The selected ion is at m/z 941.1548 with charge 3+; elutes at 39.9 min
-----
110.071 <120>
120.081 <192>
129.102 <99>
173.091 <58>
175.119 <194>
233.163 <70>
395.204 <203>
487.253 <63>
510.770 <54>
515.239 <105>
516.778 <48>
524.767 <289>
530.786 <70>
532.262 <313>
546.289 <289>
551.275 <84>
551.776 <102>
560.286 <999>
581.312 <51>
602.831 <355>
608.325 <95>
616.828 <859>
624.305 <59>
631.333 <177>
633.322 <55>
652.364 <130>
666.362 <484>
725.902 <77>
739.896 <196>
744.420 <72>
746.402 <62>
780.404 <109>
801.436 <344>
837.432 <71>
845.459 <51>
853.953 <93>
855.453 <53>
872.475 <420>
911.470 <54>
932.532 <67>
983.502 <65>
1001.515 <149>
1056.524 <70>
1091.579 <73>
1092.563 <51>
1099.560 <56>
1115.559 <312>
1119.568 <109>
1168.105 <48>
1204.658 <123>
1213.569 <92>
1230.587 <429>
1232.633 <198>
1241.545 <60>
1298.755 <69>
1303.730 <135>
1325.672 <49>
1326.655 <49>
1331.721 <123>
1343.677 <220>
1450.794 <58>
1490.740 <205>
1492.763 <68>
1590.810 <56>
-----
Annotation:
ion	m/z
y1+	175.119
y3+	395.204
y4+	532.262
y5+	631.333
y6+	744.420
y7+	801.436
y8+	872.475
y9+	1001.515
y10+	1115.559
y11+	1230.587
y12+	1343.677
y13+	1490.740
y22++	1168.105
b2+	173.091
b5+	487.253
b6+	624.305
b7+	780.404
b8+	837.432
b11++	524.767
b12+	1119.568
b12++	560.286
b13++	616.828
b14+	1331.721
b14++	666.362
b15++	739.896
b17++	853.953
y4-NH3+	515.239
y8-NH3+	855.453
y9-H2O+	983.502
y11-NH3+	1213.569
y12-NH3+	1326.655
b12-H2O++	551.275
b12-NH3++	551.776
a14+	1303.730
immonium H	110.071
immonium F	120.081
Putative peptide: ATSNLHRGPGGALVFLDNEAGLVHGYR, probability 0.99
PTMs: none
Formula: C124H193N39O37
Theoretical neutral mass: 2820.4420 Da
Precursor error: +0.2 ppm
Explained intensity: 75%

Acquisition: Sample conditions: run type: standard. For these spectra the fragmentation method was HCD. Source: synthetic peptides.